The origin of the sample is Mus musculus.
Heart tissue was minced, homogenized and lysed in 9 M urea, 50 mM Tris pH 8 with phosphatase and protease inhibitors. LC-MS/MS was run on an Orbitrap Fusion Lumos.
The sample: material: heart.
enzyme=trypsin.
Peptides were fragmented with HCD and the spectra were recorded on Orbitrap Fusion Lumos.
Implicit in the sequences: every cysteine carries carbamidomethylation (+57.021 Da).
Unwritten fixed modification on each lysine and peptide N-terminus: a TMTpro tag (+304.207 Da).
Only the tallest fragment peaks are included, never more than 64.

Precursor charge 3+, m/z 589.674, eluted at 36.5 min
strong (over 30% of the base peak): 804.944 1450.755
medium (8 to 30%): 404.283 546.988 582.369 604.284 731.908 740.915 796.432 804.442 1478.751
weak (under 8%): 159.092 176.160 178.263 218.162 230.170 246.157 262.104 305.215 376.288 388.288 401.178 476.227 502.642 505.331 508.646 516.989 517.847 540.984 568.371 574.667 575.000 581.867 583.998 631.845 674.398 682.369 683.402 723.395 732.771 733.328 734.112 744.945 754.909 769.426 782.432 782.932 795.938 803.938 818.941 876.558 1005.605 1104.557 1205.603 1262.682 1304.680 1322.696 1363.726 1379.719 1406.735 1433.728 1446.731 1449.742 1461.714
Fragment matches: 604.284 = y4, 582.369 = b5(2+), 404.283 = b1, 682.369 = y8(2+), 505.331 = b2, 583.998 = parent-17(3+), 631.845 = y7(2+), 517.847 = b4(2+), 1262.682 = y7, 305.215 = cleaved tag, 376.288 = a1, 1363.726 = y8, 262.104 = y2, 159.092 = imm. W, 401.178 = y3-17, 744.945 = b7-17(2+), 733.328 = y5
Suggested sequence: VTPKEWRDQ, very strong
Mods: only the fixed ones
Elemental formula: C67[13C]14H129N17[15N]4O22
Matched intensity: 21%
Bond coverage: 5 of 8
Source protein: Cytochrome c oxidase subunit 7B, mitochondrial (Cox7b, P56393)
Organism: Mus musculus
Order taken from the database: P3-K4, W6-R7, D8-Q9